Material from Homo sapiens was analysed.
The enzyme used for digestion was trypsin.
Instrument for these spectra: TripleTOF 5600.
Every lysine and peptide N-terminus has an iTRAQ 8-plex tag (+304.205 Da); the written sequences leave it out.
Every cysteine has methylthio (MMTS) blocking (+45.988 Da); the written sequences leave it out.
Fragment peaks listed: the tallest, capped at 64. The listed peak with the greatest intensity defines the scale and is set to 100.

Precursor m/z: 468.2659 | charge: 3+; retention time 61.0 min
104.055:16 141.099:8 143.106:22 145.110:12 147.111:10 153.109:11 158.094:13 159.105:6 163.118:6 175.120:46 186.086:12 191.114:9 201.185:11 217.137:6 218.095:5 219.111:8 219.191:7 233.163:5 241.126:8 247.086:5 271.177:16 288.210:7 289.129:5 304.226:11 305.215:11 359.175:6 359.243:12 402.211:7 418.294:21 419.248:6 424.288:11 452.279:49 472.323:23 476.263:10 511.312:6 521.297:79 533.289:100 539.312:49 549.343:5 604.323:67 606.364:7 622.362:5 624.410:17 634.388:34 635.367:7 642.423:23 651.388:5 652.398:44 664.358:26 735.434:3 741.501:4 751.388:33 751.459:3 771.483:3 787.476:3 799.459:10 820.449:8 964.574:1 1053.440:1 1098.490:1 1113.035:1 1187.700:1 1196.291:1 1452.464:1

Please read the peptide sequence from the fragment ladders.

The precursor is at m/z 468.2659, its charge is 3+, and its neutral mass is 1401.776 Da.

We read the y series from the C-terminus, starting from water plus a proton (19.018):
y1 175.120: +156.102 = R
y3 419.248: +244.128 = a gap that fits F + P, or L/I + M (order open)
y4 476.263: +57.015 = G
y5 533.289: +57.026 = G
y6 604.323: +71.034 = A
y7 751.388: +147.065 = F
MH+ - last y ion: 651.40 = a gap, not read here

b-ion series, N-terminus onward, starting at 1.007 (a proton):
b1 452.279: +451.272 = F with the terminal +304.21
b2 539.312: +87.033 = S
b3 652.398: +113.086 = L/I
b4 799.459: +147.061 = F

So far the sequence reads FSLFAGG(244.128 Da)R, with masses in place of the unread parts. Leu and Ile weigh the same, so both are written L.

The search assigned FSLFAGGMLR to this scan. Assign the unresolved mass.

- ML: calculated 244.125, observed 244.128
Calculated mass 1401.775 Da; observed 1401.776 Da.

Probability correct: 99%
Annotated peaks:
mz,ion
175.120,y1 +R
419.248,y3 +ML
476.263,y4 +G
533.289,y5 +G
604.323,y6 +A
751.388,y7 +F
452.279,b1 +F
539.312,b2 +S
652.398,b3 +L
799.459,b4 +F
158.094,y1-NH3
271.177,y2-NH3
402.211,y3-NH3
521.297,b2-H2O
634.388,b3-H2O
424.288,a1
511.312,a2
624.410,a3
186.086,int AGG
219.111,int FA
359.175,int GGML
104.055,imm. M
305.215,intact tag